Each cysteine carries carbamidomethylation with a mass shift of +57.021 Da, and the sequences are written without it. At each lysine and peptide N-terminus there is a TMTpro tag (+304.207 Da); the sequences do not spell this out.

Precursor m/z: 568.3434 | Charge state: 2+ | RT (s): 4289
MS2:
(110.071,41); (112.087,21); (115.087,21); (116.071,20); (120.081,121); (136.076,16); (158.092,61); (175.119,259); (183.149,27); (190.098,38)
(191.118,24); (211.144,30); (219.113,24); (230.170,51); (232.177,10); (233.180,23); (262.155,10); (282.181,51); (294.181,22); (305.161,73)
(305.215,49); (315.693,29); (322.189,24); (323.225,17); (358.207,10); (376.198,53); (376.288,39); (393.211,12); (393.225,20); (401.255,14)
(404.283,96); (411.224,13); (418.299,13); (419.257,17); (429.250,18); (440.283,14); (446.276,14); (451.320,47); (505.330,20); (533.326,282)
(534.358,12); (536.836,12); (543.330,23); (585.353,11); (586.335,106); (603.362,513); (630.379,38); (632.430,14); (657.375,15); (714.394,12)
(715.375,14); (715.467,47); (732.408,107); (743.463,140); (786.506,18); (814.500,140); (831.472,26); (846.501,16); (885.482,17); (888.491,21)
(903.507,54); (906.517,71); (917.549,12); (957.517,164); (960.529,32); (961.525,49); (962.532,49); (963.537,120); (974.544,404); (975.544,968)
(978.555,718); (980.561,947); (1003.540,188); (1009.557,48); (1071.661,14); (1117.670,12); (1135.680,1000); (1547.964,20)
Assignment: VEPLAFR (0.99)
Chemical formula: C47[13C]7H87N11[15N]2O13 | Theoretical neutral mass: 1134.6722 Da | Mass error: +0.1 ppm | Matched intensity: 42% | Cleavages seen: 6 of 6 | Source protein: Beta-hexosaminidase subunit alpha (Hexa, Q641X3) | Location: 436-442 | Measured neutral mass: 1134.672 Da | Residues the ladder does not order: none
Interpreted peaks: y1+ at 175.12 | y2+ at 322.19 | y3+ at 393.23 | y5+ at 603.36 | y6+ at 732.41 | b1+ at 404.28 | b2+ at 533.33 | b3+ at 630.38 | b4+ at 743.46 | b5+ at 814.50 | y1-NH3+ at 158.09 | y2-NH3+ at 305.16 | y3-NH3+ at 376.20 | y5-NH3+ at 586.34 | y6-H2O+ at 714.39 | y6-NH3+ at 715.38 | a1+ at 376.29 | a2+ at 505.33 | a4+ at 715.47 | a5+ at 786.51 | prec+ at 1135.68 | internal-PLA at 282.18 | internal-EPLA at 411.22 | internal-PLAF at 429.25 | R-NH3 immonium at 112.09 | F immonium at 120.08 | intact tag at 305.22

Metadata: The origin of the sample is Rattus norvegicus. Experimental condition: material: hippocampus; time: young adult (8 weeks old at start); tmt mix: ethanol gavage and water gavage rats; fraction: 5. Protease used: trypsin. Spectra were acquired on Q Exactive HF.